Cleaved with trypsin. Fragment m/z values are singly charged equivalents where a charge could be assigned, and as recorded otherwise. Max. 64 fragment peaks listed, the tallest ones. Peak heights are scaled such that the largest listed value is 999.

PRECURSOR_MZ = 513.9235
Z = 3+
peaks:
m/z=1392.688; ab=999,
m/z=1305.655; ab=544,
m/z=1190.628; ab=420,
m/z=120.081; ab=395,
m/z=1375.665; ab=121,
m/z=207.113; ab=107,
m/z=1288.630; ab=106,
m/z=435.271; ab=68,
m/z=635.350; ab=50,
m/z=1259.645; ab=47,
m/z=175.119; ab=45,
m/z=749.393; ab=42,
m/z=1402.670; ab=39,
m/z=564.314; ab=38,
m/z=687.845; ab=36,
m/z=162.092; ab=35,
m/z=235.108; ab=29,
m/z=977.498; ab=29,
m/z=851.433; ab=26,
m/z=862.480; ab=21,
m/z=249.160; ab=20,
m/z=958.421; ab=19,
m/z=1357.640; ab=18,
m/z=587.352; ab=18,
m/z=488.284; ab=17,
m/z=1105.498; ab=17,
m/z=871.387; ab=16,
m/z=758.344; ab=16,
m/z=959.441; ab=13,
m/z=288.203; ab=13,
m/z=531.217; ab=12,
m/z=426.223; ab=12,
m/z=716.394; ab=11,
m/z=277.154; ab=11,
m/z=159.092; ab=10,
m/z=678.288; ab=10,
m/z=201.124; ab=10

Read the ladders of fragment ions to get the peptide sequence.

The precursor is at m/z 513.9235, its charge is 3+, and its neutral mass is 1538.749 Da.

y ions: C-terminus first, starting mass water plus a proton (19.018):
y1 175.119: +156.101 = R
y2 288.203: +113.084 = L/I
y3 435.271: +147.068 = F
y4 564.314: +129.043 = E
y5 635.350: +71.036 = A
y6 749.393: +114.043 = N
y7 862.480: +113.087 = L/I
y8 977.498: +115.018 = D
y10 1190.628: +213.130 = a gap consistent with G + R, or N + V
y11 1305.655: +115.027 = perhaps D
y12 1392.688: +87.033 = S
How far from the last y ion to MH+? 147.07 = F

b series, read from the N-terminus, starting from a proton (1.007):
b2 235.108: +234.101 = a gap consistent with A + Y, or F + S, or H + P
b ion 678.288: +443.180 = a stretch of undetermined residues
b ion 1105.498: +427.210 = a stretch of undetermined residues
What is left from the last b ion to MH+ less water: 416.25 = a stretch of undetermined residues

Sequence with mass gaps: FS[gap 115.027][gap 213.130]DLNAEFLR. I and L are not distinguished.

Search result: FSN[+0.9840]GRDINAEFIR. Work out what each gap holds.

115.027 Da is N[+0.9840], whose residues add up to 115.027.
213.130 Da is GR, whose residues add up to 213.123.
Its calculated mass is 1538.748 Da, and the precursor gives 1538.749.

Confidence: 0.95
Explained peaks:
immonium F 120.081
y1 175.119
a2 207.113
b2 235.108
y2 288.203
y3 435.271
y4 564.314
y5 635.350
b6 678.288
y12-18^2 687.845
y6 749.393
y7 862.480
y8 977.498
b10 1105.498
y10 1190.628
y11-17 1288.630
y11 1305.655
y12-17 1375.665
y12 1392.688